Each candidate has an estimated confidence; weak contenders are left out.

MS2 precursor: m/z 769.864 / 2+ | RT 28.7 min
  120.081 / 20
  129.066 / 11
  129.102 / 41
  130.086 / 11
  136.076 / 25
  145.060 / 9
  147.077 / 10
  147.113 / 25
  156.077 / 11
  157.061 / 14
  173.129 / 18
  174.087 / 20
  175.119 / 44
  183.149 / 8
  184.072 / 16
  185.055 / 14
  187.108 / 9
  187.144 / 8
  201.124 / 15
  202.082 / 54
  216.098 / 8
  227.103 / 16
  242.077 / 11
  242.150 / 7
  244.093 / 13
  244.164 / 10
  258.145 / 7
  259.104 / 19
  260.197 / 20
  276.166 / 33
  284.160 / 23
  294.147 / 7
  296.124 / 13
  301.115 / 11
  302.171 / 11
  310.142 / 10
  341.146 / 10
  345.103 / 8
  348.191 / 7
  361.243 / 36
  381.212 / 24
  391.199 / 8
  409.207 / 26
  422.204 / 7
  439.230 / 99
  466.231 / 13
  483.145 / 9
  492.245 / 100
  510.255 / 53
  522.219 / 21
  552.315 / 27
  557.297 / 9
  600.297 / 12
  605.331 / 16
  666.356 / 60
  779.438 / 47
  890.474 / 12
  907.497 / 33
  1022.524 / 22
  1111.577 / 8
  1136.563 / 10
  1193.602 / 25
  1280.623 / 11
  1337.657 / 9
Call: NSGSGNDQLNIYTR
How sure: firm, 99%
Theoretical neutral mass: 1537.7121 Da | Intensity explained: 54% | From protein: Meprin A subunit beta (Mep1b, Q61847) | Measured neutral mass: 1537.713 Da | Termini: one end was not made by the enzyme | Residues whose order the peaks leave open: N1-S2, S4-G5
Peak assignments:
internal NIYT: 492.245
y(3): 439.230
y(5): 666.356
b(2): 202.082
y(6): 779.438
y(1): 175.119
y(2): 276.166
y(7): 907.497
y(4): 552.315
imm(Y): 136.076
y(8): 1022.524
a(2): 174.087
b(3): 259.104
b(2)-H2O: 184.072
b(2)-NH3: 185.055
internal DQ: 244.093
y(7)-NH3: 890.474
y(11): 1280.623
b(3)-NH3: 242.077
y(9): 1136.563
internal SG: 145.060
internal DQ-CO: 216.098
internal NIY: 391.199
y(3)-NH3: 422.204
internal QL: 242.150

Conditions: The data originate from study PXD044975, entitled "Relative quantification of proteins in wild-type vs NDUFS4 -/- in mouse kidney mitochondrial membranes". Material from Mus musculus was analysed. Kidney mitochondrial membranes (20 µg) digested with trypsin in 0.5% deoxycholate for 48 h; deoxycholate removed by ethyl acetate extraction; nano C18 reverse-phase LC, 84 min gradient; Q Exactive Plus, HCD top-10 DDA, label-free. Recorded for this sample: material: kidney mitochondrial membranes; genotype: Ndufs4 knockout (-/-); health: Leigh syndrome model; time: age 4-5 weeks. The proteins were cleaved with trypsin. Fragmentation: HCD.